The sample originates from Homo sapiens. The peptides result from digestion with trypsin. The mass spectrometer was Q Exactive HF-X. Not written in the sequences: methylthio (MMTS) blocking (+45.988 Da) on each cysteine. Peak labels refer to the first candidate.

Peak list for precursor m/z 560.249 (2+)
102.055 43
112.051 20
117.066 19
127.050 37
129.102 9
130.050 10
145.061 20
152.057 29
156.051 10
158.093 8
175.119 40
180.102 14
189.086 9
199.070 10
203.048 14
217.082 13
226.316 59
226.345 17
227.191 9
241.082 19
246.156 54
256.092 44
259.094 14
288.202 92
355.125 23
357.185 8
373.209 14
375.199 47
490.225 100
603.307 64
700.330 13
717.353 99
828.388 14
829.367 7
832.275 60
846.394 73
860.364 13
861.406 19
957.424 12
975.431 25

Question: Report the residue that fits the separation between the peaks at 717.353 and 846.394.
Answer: Observed difference: 129.041. Matching residue: glutamate (E). Residue mass: 129.043.

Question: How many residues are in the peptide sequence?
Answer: 10 amino acid residues.

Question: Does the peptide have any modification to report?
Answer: Nope.

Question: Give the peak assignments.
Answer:
- 175.119: y1 +R
- 246.156: y2 +A
- 375.199: y3 +E
- 490.225: y4 +D
- 603.307: y5 +L
- 717.353: y6 +N
- 846.394: y7 +E
- 975.431: y8 +E
- 145.061: b2 +GS
- 158.093: y1-17
- 357.185: y3-18
- 700.330: y6-17
- 828.388: y7-18
- 829.367: y7-17
- 957.424: y8-18
- 127.050: b2-18
- 256.092: b3-18
- 117.066: a2
- 189.086: internal SE-28
- 199.070: internal SE-18
- 217.082: internal SE
- 241.082: internal EE-18
- 259.094: internal EE
- 102.055: Imm-E

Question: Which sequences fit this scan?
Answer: GSEENLDEAR 0.99